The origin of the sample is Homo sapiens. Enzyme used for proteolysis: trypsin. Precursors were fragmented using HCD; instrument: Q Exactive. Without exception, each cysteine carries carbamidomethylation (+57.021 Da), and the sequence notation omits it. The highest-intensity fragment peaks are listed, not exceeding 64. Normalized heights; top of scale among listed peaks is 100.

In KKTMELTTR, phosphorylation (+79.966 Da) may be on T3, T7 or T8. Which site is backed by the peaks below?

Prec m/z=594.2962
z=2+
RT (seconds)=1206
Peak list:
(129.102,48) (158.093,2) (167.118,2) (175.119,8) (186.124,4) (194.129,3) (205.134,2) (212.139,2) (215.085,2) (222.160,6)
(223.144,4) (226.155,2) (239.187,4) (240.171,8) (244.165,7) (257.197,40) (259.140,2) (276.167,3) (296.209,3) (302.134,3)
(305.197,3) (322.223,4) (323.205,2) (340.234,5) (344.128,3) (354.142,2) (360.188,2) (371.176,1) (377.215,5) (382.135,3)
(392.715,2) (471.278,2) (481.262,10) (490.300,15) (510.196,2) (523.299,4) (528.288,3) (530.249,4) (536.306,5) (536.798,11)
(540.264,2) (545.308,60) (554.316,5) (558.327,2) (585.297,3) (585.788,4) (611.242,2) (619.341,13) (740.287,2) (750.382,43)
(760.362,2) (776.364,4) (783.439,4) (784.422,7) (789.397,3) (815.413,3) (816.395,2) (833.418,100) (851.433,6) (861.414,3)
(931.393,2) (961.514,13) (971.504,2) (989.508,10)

Position of the modification: T3. Written out: KKT[Phospho]MELTTR. Agreement with y4+ at 490.300, y5+ at 619.341 and y6+ at 750.382 is found for T3 but not for T7. y4+ at 490.300, y5+ at 619.341 and y6+ at 750.382 can be matched with the modification on T3, but not with it on T8.

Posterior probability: 99%
Explained peaks: 158.09: y1-NH3+ | 175.12: y1+ | 239.19: b2-H2O+ | 240.17: b2-NH3+ | 257.20: b2+ | 259.14: y2-NH3+ | 276.17: y2+ | 340.23: b3-H3PO4+ | 360.19: y3-NH3+ | 377.22: y3+ | 471.28: b4-H3PO4+ | 481.26: y8-H3PO4++ | 490.30: y4+ | 530.25: y8++ | 545.31: parent-H3PO4++ | 585.30: parent-H2O++ | 585.79: parent-NH3++ | 619.34: y5+ | 750.38: y6+ | 833.42: y7-H3PO4+ | 931.39: y7+ | 961.51: y8-H3PO4+